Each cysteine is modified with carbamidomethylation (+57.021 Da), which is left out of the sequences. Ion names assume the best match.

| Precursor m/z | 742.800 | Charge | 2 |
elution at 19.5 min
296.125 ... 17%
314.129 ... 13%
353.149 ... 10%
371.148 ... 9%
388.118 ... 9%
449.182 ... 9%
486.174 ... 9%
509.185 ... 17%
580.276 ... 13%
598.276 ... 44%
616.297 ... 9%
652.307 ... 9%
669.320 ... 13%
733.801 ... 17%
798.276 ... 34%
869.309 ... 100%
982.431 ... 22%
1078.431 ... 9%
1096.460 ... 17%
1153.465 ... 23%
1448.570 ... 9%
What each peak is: 798.276 -> y6; 869.309 -> y7 +A; 1096.460 -> y9 +NI; 1153.465 -> y10 +G; 616.297 -> b6; 1078.431 -> y9-H2O; 314.129 -> b3-H2O; 486.174 -> b5-NH3; 598.276 -> b6-H2O; 669.320 -> b7-H2O; 733.801 -> precursor-H2O^2
Peptide: ETTGNIACEDCSK (90%)
Mods: only the fixed ones
Molecular formula: C56H93N17O26S2
Bonds covered: 4 of 12
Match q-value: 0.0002
Order not shown by the fragments: E1-T3, N5-I6, C8-K13

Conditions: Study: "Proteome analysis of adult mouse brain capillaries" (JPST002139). The biological source of the sample is Mus musculus. Enzyme used for proteolysis: trypsin. Instrument of acquisition: TripleTOF 5600.